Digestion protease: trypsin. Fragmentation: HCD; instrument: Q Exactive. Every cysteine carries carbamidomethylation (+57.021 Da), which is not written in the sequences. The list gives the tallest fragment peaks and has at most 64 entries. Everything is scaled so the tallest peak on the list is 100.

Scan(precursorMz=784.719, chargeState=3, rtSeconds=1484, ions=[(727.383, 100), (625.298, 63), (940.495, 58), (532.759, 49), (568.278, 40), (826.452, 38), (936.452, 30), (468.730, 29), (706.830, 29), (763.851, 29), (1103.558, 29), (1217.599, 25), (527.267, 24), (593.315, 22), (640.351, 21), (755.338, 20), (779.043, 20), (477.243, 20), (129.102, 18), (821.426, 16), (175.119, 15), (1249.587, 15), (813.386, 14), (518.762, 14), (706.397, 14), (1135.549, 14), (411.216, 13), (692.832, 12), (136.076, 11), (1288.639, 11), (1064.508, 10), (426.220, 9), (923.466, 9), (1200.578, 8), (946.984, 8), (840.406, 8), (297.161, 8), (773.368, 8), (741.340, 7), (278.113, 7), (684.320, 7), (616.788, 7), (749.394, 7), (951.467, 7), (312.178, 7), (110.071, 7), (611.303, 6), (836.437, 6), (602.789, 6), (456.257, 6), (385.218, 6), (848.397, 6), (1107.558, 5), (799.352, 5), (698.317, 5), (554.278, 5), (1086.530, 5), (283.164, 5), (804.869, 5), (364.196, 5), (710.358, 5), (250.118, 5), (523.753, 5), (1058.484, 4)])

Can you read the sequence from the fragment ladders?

With m/z 784.719 and charge 3+, the precursor has a neutral mass of 2351.135 Da.

y series, read from the C-terminus, beginning at water plus a proton (19.018):
y1 175.119: +156.101 = R
y2 312.178: +137.059 = H
y3 426.220: +114.042 = N
y4 527.267: +101.047 = T
y5 640.351: +113.084 = L/I
y6 727.383: +87.032 = S
y7 826.452: +99.069 = V
y8 940.495: +114.043 = N
y9 1103.558: +163.063 = Y
y10 1217.599: +114.041 = N
y11 1288.639: +71.040 = A
Last y ion to MH+: 1063.50 = a gap (residues unknown)

Reading from the N-terminal end, the b series starts at a proton (1.007):
b(n) 385.218: +384.211 = a gap (residues unknown)
b(n) 456.257: +71.039 = A
b(n) 593.315: +137.058 = H
b(n) 706.397: +113.082 = L/I
b(n) 821.426: +115.029 = D
b(n) 936.452: +115.026 = D
b(n) 1064.508: +128.056 = Q
b(n) 1135.549: +71.041 = A
b(n) 1249.587: +114.038 = N

Reading, N- to C-terminus: <gap 384.211>AHLDDQANYNVSLTNHR (unresolved stretches are given as masses). Each L may be isoleucine.

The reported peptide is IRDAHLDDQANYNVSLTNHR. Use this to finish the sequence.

384.211 = IRD (calculated 384.212)
Calculated mass 2351.137 Da; observed 2351.135 Da.

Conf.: 99%
Fragment ions:
175.12  y1
312.18  y2
426.22  y3
527.27  y4
640.35  y5
727.38  y6
364.20  y6^2
826.45  y7
940.50  y8
1103.56  y9
1217.60  y10
1288.64  y11
385.22  b3
456.26  b4
593.32  b5
297.16  b5^2
706.40  b6
821.43  b7
411.22  b7^2
936.45  b8
468.73  b8^2
1064.51  b9
532.76  b9^2
1135.55  b10
568.28  b10^2
1249.59  b11
625.30  b11^2
706.83  b12^2
763.85  b13^2
813.39  b14^2
710.36  y6-NH3
923.47  y8-NH3
1086.53  y9-NH3
1200.58  y10-NH3
523.75  b9-H2O^2
616.79  b11-NH3^2
698.32  b12-NH3^2
755.34  b13-NH3^2
804.87  b14-NH3^2
848.40  b15-NH3^2
1107.56  a10
779.04  precursor-NH3^3
250.12  internal-NY-CO
278.11  internal-NY
110.07  imm. H
136.08  imm. Y